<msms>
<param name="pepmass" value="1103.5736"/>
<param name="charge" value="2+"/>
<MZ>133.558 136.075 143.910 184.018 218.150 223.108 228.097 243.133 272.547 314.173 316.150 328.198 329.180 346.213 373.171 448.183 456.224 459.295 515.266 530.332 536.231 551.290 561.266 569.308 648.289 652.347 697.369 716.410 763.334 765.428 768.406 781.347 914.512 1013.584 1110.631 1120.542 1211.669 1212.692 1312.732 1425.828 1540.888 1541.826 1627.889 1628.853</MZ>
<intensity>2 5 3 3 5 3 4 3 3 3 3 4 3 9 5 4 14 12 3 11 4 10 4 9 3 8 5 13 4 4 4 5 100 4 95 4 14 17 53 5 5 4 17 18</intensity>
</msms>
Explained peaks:
* 218.150 = y2
* 346.213 = y3
* 459.295 = y4
* 530.332 = y5
* 716.410 = y6
* 914.512 = y8
* 1013.584 = y9
* 1110.631 = y10
* 1211.669 = y11
* 1312.732 = y12
* 1425.828 = y13
* 1627.889 = y15
* 781.347 = b8
* 328.198 = y3-H2O
* 329.180 = y3-NH3
* 228.097 = b3-H2O
* 448.183 = b5-H2O
* 561.266 = b6-H2O
* 648.289 = b7-H2O
* 763.334 = b8-H2O
* 316.150 = int(LSD)
* 373.171 = int(GLSD)
* 456.224 = int(PTWA)
* 569.308 = int(PTWAL)
* 652.347 = int(PVPTWA)
* 697.369 = int(PTWALQ)
* 136.075 = imm(Y)
Proposed peptide: ASSYGLSDITTPVPTWALQAK
Confidence: 99%
PTMs: none
Monoisotopic mass: 2205.1317 Da
Precursor error: +0.4 ppm
Matched intensity: 82%
Bond coverage: 12 of 20
Protein's organism: Trichoplusia ni
Order not fixed by the main ion series: A1-L6, S7-D8, P14-T15, A20-K21

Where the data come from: Organisms in this study: Spodoptera frugiperda and Trichoplusia ni. The sample: strain: High Five; material: cells; extract: tryptic peptides, high pH reversed-phase prefractionated; method: MaxQuant Andromeda peak list, HCD FTMS. Digestion of the proteins employed trypsin. The software merged each recognised isotope cluster into one peak at charge 1.